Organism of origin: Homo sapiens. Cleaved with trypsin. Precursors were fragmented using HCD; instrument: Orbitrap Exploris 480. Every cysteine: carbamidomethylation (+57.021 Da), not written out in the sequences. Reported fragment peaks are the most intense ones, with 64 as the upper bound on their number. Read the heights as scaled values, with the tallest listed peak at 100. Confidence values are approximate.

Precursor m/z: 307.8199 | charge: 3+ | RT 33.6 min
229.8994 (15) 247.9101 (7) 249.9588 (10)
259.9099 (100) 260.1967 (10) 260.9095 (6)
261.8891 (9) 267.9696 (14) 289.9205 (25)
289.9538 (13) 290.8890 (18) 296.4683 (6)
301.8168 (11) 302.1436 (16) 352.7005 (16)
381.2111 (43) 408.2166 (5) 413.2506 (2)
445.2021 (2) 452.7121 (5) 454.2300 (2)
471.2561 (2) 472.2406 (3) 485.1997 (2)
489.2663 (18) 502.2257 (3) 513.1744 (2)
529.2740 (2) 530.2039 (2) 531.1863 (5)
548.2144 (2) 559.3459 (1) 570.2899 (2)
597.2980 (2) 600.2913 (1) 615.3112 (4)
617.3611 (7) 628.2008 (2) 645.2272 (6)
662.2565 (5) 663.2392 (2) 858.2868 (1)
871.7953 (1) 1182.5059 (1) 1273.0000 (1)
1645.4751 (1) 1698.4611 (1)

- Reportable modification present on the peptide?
  No, none to report.

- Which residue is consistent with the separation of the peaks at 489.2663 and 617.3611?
  The distance between the peaks is 128.0948, which fits the residue mass of lysine (K), 128.0950.

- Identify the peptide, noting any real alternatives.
  CGSKDNIK
Est. probability: 99%

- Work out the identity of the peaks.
  381.2111	y7^2+
489.2663	y4
302.1436	p-17^3+
352.7005	y6^2+
301.8168	p-18^3+
260.1967	y2
617.3611	y5
645.2272	b6-17
662.2565	b6
531.1863	b5-17
472.2406	y4-17
445.2021	int(SKDN)
530.2039	b5-18
471.2561	y4-18
548.2144	b5

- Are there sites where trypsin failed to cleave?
  n = 1; after K4.

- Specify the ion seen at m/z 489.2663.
  The peak at m/z 489.2663 is y4: the last 4 residues (DNIK), charge 1+.

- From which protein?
  Microtubule-associated protein tau (MAPT, P10636), residues 608 to 615; it is shared, with other genes numbering 2.